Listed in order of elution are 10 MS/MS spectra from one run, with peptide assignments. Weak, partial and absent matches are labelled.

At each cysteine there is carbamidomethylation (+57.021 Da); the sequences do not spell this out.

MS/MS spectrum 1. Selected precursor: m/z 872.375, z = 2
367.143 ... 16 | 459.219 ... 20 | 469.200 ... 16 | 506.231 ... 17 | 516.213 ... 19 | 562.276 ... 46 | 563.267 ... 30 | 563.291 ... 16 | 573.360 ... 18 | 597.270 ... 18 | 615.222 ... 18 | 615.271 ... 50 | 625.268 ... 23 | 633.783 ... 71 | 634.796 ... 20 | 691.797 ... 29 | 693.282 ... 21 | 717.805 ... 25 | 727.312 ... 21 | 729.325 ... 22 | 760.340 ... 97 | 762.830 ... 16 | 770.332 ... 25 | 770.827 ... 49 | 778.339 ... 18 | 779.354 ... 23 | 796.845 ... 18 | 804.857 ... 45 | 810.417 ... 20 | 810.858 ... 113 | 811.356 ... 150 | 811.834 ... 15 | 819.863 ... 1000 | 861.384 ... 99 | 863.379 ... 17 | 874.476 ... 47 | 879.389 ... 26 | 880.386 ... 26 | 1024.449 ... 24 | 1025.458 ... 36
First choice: unassigned
Neutral mass: 1742.735 Da

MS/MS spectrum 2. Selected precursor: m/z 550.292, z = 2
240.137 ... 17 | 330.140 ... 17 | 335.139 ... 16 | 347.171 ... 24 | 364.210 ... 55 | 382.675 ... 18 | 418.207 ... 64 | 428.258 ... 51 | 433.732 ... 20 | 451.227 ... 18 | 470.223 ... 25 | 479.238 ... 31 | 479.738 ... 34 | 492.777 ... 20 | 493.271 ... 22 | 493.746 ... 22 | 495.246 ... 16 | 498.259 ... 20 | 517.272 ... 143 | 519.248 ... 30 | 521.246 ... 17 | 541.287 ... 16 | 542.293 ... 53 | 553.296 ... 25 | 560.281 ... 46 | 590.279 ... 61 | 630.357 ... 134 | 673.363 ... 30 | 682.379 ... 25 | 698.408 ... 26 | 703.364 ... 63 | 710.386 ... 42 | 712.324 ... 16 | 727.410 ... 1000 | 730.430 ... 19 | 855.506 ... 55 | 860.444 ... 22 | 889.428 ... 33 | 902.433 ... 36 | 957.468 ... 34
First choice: (ac)-TTQPIVENR
Est. probability: 0.80
Neutral mass: 1098.569 Da
Matched peaks: 364.21 (y6²⁺), 418.21 (y3), 470.22 (b4), 517.27 (y4), 541.29 (p-H2O²⁺), 553.30 (internal PIVEN), 630.36 (y5), 682.38 (b6), 710.39 (y6-NH3), 727.41 (y6)

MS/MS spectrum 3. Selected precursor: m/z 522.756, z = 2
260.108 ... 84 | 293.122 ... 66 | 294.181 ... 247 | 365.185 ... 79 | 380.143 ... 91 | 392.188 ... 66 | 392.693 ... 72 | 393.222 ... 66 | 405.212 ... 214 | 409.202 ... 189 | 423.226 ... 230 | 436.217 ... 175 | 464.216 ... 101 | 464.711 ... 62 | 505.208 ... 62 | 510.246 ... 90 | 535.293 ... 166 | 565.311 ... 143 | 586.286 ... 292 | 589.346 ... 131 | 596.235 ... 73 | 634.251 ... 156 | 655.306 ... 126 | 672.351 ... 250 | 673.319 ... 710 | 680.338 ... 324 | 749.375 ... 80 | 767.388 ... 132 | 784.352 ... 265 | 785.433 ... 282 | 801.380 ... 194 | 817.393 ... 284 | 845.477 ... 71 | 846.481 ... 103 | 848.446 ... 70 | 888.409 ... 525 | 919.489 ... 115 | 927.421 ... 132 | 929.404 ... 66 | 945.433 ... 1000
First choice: VGSQSYEFK
Est. probability: 0.99
Bond coverage: 7 of 8; Neutral mass: 1043.497 Da; Residues whose order the peaks leave open: F8-K9
Matched peaks: 294.18 (y2), 380.14 (internal SYE), 392.19 (y6-H2O²⁺), 405.21 (y3-H2O), 423.23 (y3), 464.22 (y8-H2O²⁺), 464.71 (y8-NH3²⁺), 586.29 (y4), 655.31 (y5-H2O), 673.32 (y5), 784.35 (y6-NH3), 801.38 (y6), 888.41 (y7), 927.42 (y8-H2O), 945.43 (y8)

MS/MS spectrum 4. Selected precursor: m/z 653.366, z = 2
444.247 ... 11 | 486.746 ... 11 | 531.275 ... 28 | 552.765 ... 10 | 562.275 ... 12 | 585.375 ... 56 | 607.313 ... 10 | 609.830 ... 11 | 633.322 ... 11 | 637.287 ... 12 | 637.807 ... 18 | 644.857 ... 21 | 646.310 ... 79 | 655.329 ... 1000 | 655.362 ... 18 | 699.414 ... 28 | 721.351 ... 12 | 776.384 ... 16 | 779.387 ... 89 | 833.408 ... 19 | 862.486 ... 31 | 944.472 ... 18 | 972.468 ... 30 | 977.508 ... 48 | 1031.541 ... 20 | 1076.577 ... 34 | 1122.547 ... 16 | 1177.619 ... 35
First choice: KTVDYNPSIIR
Est. probability: 0.98
Bond coverage: 6 of 10; Neutral mass: 1304.717 Da; Residues whose order the peaks leave open: P7-R11
Matched peaks: 444.25 (b4), 585.38 (y5), 607.31 (b5), 644.86 (p-NH3²⁺), 699.41 (y6), 721.35 (b6), 862.49 (y7), 977.51 (y8), 1076.58 (y9), 1177.62 (y10)

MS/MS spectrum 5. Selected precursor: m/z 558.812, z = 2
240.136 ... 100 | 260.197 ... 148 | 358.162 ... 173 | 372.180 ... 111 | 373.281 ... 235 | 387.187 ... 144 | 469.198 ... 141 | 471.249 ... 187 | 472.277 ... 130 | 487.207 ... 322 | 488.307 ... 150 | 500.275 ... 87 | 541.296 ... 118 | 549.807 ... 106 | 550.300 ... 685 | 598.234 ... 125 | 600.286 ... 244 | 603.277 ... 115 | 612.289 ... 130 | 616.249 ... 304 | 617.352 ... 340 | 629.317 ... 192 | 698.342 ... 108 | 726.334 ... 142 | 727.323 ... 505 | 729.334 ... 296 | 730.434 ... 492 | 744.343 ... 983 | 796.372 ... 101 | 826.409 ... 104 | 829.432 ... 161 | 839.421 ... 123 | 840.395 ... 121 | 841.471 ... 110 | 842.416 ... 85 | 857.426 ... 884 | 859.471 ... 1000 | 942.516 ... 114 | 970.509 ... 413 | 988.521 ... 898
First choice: KEEEEVIIK
Est. probability: 0.95
Bond coverage: 6 of 8; Neutral mass: 1115.609 Da; Residues whose order the peaks leave open: E4-V6
Matched peaks: 240.14 (b2-H2O), 260.20 (y2), 358.16 (internal EEV), 373.28 (y3), 387.19 (b3), 471.25 (internal EEVI), 487.21 (internal EEEV), 549.81 (p-H2O²⁺), 550.30 (p-NH3²⁺), 726.33 (b6-H2O), 730.43 (y6), 744.34 (b6), 829.43 (a7), 839.42 (b7-H2O), 840.40 (b7-NH3), 841.47 (y7-H2O), 857.43 (b7), 859.47 (y7), 942.52 (a8), 970.51 (b8), 988.52 (y8)

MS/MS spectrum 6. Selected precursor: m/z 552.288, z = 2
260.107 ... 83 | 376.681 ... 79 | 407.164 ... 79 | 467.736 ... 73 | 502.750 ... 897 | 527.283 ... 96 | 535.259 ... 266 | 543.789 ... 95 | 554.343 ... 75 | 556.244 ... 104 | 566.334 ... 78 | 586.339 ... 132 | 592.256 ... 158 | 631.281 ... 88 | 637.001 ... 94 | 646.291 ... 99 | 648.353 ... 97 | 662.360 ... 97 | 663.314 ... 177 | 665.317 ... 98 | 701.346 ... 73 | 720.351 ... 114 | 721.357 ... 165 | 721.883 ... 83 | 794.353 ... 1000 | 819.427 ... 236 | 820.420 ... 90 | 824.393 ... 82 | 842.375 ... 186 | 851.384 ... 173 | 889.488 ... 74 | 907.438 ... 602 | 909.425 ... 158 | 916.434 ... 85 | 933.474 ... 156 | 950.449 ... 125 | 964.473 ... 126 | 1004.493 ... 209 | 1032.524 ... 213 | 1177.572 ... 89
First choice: VPLMQCVEK
Est. probability: 0.95
Bond coverage: 5 of 8; Neutral mass: 1102.561 Da; Residues whose order the peaks leave open: C6-K9
Matched peaks: 260.11 (internal MQ), 502.75 (y8²⁺), 535.26 (y4), 646.29 (y5-NH3), 663.31 (y5), 794.35 (y6), 907.44 (y7), 1004.49 (y8)

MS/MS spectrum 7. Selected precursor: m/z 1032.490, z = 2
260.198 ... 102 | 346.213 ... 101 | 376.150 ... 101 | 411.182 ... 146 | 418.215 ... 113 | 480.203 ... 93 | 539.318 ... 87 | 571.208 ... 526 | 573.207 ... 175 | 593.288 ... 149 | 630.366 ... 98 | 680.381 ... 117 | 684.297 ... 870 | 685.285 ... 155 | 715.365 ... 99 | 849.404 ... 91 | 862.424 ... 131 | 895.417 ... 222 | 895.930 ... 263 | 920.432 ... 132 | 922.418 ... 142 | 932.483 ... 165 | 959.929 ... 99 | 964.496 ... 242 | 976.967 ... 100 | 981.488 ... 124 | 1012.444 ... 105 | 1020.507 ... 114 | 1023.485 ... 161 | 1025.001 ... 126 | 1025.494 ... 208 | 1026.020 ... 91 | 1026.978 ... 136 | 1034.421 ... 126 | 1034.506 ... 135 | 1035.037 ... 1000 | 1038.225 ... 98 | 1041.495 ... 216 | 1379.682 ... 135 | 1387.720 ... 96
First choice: unknown
Neutral mass: 2062.965 Da

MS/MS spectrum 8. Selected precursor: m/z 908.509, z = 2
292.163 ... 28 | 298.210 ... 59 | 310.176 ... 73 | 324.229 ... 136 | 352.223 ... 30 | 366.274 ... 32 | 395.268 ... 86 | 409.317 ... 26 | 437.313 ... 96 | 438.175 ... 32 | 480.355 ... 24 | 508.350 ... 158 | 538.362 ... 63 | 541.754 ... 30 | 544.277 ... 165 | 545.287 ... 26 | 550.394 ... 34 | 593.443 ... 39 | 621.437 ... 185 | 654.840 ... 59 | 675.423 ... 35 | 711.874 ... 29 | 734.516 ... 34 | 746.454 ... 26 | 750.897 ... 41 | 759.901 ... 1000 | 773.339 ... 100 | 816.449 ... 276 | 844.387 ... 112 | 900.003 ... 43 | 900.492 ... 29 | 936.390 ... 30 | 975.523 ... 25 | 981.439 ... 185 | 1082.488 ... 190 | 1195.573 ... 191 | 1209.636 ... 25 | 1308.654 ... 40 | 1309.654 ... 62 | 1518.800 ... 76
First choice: no peptide assigned
Neutral mass: 1815.003 Da

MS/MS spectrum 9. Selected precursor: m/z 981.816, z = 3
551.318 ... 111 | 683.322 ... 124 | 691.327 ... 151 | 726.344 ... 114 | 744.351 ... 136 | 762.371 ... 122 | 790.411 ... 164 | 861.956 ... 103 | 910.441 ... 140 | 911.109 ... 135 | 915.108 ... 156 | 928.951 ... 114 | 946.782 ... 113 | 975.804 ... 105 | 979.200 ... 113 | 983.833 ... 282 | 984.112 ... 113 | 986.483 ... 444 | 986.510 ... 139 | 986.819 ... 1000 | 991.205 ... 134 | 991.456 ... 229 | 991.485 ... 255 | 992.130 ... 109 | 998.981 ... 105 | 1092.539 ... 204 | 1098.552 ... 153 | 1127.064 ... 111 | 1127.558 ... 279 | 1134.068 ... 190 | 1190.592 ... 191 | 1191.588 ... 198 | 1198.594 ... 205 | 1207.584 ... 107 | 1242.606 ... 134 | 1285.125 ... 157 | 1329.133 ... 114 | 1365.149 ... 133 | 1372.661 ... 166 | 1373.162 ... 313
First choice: TLSSSSQASIEIDSLHEGVDFYSTITR
Est. probability: 0.30
Lower-ranked matches: TLSSSSQASIEIDSLHEGIDFYSTVTR [0.30]
Another sequence also explains some of the peaks.
Neutral mass: 2942.426 Da
Matched peaks (top candidate): 691.33 (b7), 744.35 (b8-H2O), 762.37 (b8), 910.44 (y25³⁺), 975.80 (p-H2O³⁺), 991.49 (y17²⁺), 1127.06 (y20²⁺), 1127.56 (y20²⁺ iso1), 1365.15 (y25²⁺)

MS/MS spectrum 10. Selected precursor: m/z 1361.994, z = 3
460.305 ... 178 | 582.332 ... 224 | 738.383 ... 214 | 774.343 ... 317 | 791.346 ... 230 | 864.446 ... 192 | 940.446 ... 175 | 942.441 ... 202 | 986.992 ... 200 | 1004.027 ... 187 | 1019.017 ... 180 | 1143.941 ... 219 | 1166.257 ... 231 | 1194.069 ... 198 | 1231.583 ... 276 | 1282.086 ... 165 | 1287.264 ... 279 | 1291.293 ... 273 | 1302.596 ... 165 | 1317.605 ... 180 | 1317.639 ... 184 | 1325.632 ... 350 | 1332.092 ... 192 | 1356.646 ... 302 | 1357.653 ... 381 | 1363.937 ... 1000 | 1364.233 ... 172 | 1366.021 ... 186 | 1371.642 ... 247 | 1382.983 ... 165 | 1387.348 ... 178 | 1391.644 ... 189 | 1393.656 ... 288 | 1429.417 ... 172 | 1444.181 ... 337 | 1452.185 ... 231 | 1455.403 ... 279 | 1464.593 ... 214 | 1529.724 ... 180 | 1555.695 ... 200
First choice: not identified
Neutral mass: 4082.960 Da

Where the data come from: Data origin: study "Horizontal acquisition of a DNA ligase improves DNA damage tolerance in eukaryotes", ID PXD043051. The sample was prepared from Adineta vaga. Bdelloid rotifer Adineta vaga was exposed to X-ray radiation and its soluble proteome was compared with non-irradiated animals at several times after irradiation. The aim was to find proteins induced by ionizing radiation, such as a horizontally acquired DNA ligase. Proteins were digested with trypsin. Note that the instrument was timsTOF Pro.